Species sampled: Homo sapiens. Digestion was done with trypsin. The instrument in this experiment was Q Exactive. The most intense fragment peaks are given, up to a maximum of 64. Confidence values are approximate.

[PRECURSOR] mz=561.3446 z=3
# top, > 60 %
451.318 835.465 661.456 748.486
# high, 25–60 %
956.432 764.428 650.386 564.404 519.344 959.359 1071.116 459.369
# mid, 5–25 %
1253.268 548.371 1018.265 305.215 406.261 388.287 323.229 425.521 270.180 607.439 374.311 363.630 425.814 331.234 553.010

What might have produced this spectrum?
1. (tmtpro)-TLMNAVSPLK(tmtpro) [0.99]

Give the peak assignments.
[(305.215, "tag ion"), (331.234, "y3^2+"), (406.261, "b1"), (451.318, "y1"), (519.344, "b2"), (564.404, "y2"), (650.386, "b3"), (661.456, "y3"), (748.486, "y4"), (764.428, "b4"), (835.465, "b5")]

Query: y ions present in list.
y1, y2, y3 and y4.

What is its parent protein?
WASH complex subunit 5 (WASHC5, Q12768), residues 911 to 920.

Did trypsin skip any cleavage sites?
None were missed.

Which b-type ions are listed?
b1, b2, b3, b4 and b5.